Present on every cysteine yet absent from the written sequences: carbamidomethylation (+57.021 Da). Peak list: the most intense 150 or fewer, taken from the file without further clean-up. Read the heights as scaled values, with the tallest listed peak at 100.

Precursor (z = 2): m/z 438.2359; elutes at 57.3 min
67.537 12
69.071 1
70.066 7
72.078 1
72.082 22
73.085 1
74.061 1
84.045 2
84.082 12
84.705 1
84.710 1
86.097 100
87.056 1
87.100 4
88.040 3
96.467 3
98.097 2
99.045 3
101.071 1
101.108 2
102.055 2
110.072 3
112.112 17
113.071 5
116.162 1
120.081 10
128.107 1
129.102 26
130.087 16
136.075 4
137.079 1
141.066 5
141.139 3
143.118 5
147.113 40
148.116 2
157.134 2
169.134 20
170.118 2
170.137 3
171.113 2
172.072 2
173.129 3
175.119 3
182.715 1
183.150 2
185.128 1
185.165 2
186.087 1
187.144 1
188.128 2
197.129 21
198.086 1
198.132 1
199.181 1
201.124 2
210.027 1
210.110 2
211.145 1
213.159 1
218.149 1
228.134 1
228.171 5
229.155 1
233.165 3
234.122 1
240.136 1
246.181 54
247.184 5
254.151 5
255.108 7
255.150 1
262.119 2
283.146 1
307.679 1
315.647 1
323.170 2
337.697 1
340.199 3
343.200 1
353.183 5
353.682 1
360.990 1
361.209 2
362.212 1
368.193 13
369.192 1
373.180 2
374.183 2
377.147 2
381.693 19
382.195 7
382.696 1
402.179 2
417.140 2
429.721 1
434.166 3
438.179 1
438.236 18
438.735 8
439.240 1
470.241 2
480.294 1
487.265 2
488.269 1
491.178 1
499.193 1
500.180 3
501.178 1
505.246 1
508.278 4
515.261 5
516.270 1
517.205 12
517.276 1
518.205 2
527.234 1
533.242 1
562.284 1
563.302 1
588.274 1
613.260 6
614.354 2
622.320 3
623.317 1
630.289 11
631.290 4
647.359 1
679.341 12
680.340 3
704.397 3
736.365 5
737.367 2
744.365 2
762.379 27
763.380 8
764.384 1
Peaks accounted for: y1 at 147.113 | y2 at 246.181 | y3 at 361.209 | y4 at 508.278 | y5 at 622.320 | y6 at 679.341 | y7 at 736.365 | b2 at 197.129 | b3 at 254.151 | b4 at 368.193 | b5 at 515.261 | b6 at 630.289 | y1-18 at 129.102 | y1-17 at 130.087 | y2-18 at 228.171 | y2-17 at 229.155 | y3-18 at 343.200 | b6-17 at 613.260 | a1 at 112.112 | a2 at 169.134 | a4 at 340.199 | a5 at 487.265 | parent-17(2+) at 429.721 | parent(2+) at 438.236 | internal GN at 172.072 | internal NF-28 at 234.122 | internal NF at 262.119 | internal NFD at 377.147 | internal GNFD at 434.166 | V immonium at 72.082 | K-17 immonium at 84.082 | L/I immonium at 86.097 | N immonium at 87.056 | D immonium at 88.040 | K immonium at 101.108 | F immonium at 120.081 | V immonium isotope at 73.085 | L/I immonium isotope at 87.100 | y1 isotope at 148.116 | a2 isotope at 170.137 | b2 isotope at 198.132 | y2 isotope at 247.184 | y3 isotope at 362.212 | parent(2+) isotope at 438.735 | parent(2+) 2nd isotope at 439.240 | a5 isotope at 488.269 | b6 isotope at 631.290 | y6 isotope at 680.340 | y7 isotope at 737.367
Plausible peptides: {"(+26)-LGGNFDVK": "moderate"}

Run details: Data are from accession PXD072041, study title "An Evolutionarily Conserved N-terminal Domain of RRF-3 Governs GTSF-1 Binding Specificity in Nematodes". The study covers Caenorhabditis briggsae and Pristionchus pacificus. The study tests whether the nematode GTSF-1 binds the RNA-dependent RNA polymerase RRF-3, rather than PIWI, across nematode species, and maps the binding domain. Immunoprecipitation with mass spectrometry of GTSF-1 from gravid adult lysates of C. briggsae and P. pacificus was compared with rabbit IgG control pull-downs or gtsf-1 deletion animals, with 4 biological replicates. Conditions of this sample: material: whole animals (gravid adults); genotype: wild type; treatment: IgG control (rabbit IgG); time: adult; extract: immunoprecipitation. Digested with trypsin. The instrument was Q Exactive Plus, and the fragmentation method was HCD.